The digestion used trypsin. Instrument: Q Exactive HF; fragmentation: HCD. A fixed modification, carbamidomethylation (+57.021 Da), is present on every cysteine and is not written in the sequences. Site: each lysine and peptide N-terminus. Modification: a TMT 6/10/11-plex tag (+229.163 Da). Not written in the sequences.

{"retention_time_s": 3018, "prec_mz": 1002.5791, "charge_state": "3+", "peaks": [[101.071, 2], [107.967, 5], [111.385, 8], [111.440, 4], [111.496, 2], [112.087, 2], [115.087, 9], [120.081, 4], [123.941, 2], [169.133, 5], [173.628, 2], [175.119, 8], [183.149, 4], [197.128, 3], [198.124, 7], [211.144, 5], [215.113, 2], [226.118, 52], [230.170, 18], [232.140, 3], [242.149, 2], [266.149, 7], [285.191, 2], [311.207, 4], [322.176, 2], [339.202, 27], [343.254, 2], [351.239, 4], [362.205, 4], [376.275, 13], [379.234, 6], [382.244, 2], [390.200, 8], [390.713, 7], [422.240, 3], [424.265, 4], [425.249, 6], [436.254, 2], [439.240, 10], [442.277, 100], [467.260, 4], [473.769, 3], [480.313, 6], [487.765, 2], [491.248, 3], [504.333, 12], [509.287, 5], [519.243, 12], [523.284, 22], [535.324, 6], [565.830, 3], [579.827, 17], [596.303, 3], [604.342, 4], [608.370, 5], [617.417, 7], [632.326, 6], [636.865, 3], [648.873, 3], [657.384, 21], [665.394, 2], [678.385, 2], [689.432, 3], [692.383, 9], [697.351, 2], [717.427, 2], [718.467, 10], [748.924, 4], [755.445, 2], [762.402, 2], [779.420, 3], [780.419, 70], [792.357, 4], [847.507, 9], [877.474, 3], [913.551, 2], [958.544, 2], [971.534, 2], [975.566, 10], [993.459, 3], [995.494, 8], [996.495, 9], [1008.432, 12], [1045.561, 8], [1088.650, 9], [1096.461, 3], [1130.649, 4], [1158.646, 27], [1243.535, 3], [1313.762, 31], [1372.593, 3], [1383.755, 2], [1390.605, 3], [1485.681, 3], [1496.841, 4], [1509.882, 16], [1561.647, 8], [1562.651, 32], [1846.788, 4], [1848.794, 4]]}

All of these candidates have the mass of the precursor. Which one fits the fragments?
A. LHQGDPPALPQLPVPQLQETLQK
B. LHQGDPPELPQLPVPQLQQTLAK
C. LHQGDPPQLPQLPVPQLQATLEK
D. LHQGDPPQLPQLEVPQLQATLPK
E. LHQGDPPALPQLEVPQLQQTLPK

Which one? A, LHQGDPPALPQLPVPQLQETLQK. Matched b and y ions per candidate: 28 for A, 10 for B, 11 for C, 11 for D and 20 for E.

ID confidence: 99%
Ions assigned: 376.275 -> y1 | 504.333 -> y2 | 617.417 -> y3 | 718.467 -> y4 | 847.507 -> y5 | 975.566 -> y6 | 1088.650 -> y7 | 1313.762 -> y9 | 657.384 -> y9²⁺ | 1509.882 -> y11 | 755.445 -> y11²⁺ | 343.254 -> b1 | 480.313 -> b2 | 608.370 -> b3 | 665.394 -> b4 | 780.419 -> b5 | 390.713 -> b5²⁺ | 877.474 -> b6 | 439.240 -> b6²⁺ | 487.765 -> b7²⁺ | 1045.561 -> b8 | 523.284 -> b8²⁺ | 1158.646 -> b9 | 579.827 -> b9²⁺ | 1383.755 -> b11 | 692.383 -> b11²⁺ | 1496.841 -> b12 | 748.924 -> b12²⁺ | 958.544 -> y6-NH3 | 648.873 -> y9-NH3²⁺ | 762.402 -> b5-H2O | 1130.649 -> a9 | 169.133 -> int PV-CO | 183.149 -> int LP-CO | 197.128 -> int PV | 198.124 -> int PQ-CO | 211.144 -> int LP | 226.118 -> int PQ | 242.149 -> int QL | 266.149 -> int PPA | 339.202 -> int LPQ | 379.234 -> int PPAL | 422.240 -> int PVPQ | 436.254 -> int PQLP | 467.260 -> int PQLQ | 535.324 -> int PQLPV | 596.303 -> int PQLQE | 604.342 -> int PPALPQ | 697.351 -> int PQLQET | 101.071 -> Imm-Q | 230.170 -> intact tag